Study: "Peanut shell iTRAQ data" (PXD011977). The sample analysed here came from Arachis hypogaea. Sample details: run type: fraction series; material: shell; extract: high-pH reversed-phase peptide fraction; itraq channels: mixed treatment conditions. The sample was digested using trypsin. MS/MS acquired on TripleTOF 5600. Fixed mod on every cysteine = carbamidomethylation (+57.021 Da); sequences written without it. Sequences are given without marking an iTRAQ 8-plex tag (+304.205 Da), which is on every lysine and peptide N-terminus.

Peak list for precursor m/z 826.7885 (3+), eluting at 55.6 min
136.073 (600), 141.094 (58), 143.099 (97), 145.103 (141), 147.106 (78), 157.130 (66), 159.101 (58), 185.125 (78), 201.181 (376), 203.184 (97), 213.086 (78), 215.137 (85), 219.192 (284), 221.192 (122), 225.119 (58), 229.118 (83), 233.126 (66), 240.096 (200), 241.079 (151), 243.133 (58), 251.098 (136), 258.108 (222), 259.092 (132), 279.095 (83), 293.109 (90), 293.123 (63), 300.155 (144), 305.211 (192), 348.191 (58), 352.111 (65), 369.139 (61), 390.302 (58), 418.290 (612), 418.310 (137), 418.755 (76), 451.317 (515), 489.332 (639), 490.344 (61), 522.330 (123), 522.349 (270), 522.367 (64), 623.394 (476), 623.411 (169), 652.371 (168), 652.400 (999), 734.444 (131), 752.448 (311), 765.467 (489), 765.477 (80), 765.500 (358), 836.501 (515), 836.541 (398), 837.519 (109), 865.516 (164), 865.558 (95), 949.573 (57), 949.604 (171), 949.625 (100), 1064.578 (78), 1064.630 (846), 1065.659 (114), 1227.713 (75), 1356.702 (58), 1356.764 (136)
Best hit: LAYIALDYEQELETAK, probability 0.99
Modified residues: only the fixed ones; Calculated monoisotopic mass: 2477.3515 Da; Backbone bonds with an ion: 12 of 15; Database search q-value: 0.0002; Precursor neutral mass: 2477.344 Da; Stretches of unproven order: A5-L6, E9-E11
Fragment annotation: 136.073 (immonium Y), 215.137 (EL-CO internal), 229.118 (LD internal), 240.096 (EQ-H2O internal), 243.133 (EL internal), 258.108 (EQ internal), 279.095 (DY internal), 300.155 (ALD internal), 305.211 (cleaved tag), 348.191 (AYI internal), 390.302 (a1), 418.290 (b1), 451.317 (y1), 489.332 (b2), 522.349 (y2), 623.411 (y3), 652.400 (b3), 734.444 (y4-H2O), 752.448 (y4), 765.477 (b4), 865.516 (y5), 949.604 (b6), 1064.630 (b7), 1227.713 (b8)